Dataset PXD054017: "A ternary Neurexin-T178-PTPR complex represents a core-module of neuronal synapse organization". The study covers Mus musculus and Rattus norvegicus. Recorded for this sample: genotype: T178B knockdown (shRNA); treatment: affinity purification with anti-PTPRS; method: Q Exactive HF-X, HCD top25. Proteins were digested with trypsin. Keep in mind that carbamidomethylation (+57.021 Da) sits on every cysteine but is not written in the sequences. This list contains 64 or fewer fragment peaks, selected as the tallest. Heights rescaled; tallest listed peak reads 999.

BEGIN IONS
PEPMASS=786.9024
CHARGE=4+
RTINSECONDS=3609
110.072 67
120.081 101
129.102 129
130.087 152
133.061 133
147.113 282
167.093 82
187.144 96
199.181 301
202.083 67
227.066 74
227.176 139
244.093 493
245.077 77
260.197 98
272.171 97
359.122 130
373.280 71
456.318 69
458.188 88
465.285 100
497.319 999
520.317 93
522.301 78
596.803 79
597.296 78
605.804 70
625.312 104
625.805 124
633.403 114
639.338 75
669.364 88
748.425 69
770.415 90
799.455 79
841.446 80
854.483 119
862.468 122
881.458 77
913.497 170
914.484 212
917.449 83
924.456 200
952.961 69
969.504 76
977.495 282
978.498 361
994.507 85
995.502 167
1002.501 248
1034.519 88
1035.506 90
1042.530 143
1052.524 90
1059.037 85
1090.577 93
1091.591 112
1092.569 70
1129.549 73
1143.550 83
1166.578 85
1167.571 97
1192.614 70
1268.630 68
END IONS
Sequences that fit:
1) FIREPK(+27.99)DQIGVSGGVASFVCQATGDPKPR, very low
2) (+27.99)-FIREPKDQIGVSGGVASFVCQATGDPKPR, very low
These differ only in where the modification sits.
Peak labels for the leading candidate:
m/z 272.171: y2
m/z 497.319: y4
m/z 669.364: y6
m/z 770.415: y7
m/z 841.446: y8
m/z 969.504: y9
m/z 1129.549: y10
m/z 917.449: y18^2
m/z 995.502: y20^2
m/z 799.455: b6
m/z 914.484: b7
m/z 1042.530: b8
m/z 605.804: y11-18^2
m/z 1143.550: b21-18^2
m/z 202.083: SGG internal
m/z 120.081: imm(F)